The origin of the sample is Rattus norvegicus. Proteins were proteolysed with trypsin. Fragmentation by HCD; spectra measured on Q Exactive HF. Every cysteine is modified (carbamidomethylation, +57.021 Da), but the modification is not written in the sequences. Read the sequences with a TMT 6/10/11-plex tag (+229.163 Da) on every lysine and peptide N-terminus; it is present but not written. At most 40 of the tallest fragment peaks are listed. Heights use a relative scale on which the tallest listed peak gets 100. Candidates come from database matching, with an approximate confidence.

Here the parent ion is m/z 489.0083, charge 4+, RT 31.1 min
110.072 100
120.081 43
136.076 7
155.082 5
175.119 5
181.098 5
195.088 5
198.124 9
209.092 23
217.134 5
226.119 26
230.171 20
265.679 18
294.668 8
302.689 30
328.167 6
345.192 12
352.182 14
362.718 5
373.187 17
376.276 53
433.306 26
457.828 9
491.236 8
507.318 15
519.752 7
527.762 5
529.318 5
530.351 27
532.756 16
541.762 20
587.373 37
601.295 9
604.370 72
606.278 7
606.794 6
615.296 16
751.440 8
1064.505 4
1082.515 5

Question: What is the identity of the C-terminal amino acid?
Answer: Lysine, symbol K.

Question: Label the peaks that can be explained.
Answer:
* 110.072 = immonium H
* 120.081 = immonium F
* 155.082 = internal GP
* 195.088 = internal HG
* 230.171 = intact tag
* 265.679 = y3++
* 294.668 = b3++
* 352.182 = b4++
* 362.718 = y5++
* 376.276 = y1
* 491.236 = b6++
* 530.351 = y3
* 532.756 = b7-H2O++
* 541.762 = b7++
* 587.373 = y4
* 615.296 = b8++
* 1064.505 = b7-H2O
* 1082.515 = b7

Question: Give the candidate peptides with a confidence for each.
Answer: RSDDMFTFHGPGK
Match probability: 0.99

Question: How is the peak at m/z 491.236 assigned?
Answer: The ion b6++ accounts for m/z 491.236: the first 6 residues (RSDDMF), charge 2+.

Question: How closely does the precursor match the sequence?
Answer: The error is +3.1 ppm relative to the theoretical m/z of 489.0068.

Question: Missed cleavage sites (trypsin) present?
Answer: 1 (after R1).